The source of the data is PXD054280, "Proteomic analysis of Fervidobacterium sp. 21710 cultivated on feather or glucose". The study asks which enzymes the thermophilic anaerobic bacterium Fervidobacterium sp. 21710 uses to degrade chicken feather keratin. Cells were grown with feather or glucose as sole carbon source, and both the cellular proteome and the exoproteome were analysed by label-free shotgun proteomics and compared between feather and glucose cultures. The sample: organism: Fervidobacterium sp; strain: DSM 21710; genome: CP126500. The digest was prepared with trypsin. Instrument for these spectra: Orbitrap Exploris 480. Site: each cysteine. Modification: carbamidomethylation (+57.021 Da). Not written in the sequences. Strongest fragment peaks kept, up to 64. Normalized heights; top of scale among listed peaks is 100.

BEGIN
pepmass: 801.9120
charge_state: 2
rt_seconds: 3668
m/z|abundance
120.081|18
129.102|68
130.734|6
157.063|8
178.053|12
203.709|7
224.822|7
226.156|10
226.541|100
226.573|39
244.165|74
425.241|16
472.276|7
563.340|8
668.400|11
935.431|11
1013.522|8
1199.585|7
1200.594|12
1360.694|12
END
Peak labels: y2 +PK at 244.165 | y4 +ID at 472.276 | y6 +PV at 668.400 | y9 +DTE at 1013.522 | y10 +W at 1199.585 | b8 at 935.431 | y1-H2O at 129.102 | y2-H2O at 226.156 | internal PVID at 425.241 | immonium F at 120.081
Shortlist:
  AGFKWDTEPVIDPK (confidence 90%)
Modifications: none | Chemical formula: C75H111N17O22 | Monoisotopic mass: 1601.8090 Da | Error: +0.3 ppm | Residues whose order the peaks leave open: A1-K4, D6-E8, P9-V10, I11-D12, P13-K14